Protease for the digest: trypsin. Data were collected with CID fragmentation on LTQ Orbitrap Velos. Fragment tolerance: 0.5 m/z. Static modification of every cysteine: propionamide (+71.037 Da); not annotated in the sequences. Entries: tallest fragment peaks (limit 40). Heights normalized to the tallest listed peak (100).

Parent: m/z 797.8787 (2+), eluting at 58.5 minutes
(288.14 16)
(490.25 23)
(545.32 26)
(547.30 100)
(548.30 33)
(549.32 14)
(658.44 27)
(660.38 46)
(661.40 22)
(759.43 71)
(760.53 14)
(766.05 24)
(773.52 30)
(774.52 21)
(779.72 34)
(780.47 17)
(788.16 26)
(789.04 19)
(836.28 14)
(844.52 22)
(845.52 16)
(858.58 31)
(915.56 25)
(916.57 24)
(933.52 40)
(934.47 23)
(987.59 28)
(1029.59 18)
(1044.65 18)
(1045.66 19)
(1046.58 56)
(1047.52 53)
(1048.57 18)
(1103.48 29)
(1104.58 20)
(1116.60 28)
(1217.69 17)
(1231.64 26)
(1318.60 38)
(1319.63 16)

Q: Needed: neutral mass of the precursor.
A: It comes to 1593.743 Da, via (m/z − 1.00728) × 2.

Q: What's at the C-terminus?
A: Residue: lysine (K).

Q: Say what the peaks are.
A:
545.32 y5
658.44 y6
759.43 y7
760.53 y7 M+1
836.28 b7
858.58 y8
987.59 y9
1103.48 b10-H2O
1104.58 b10-H2O M+1
1116.60 y10
1231.64 y11
1318.60 y12
1319.63 y12 M+1

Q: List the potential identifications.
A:
  M[Oxidation]ESDEEVTLADLVK (0.99)

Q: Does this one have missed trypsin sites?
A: No.

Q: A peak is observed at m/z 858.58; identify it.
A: The ion at m/z 858.58 is y8, corresponding to the last 8 residues (VTLADLVK), charge 1+.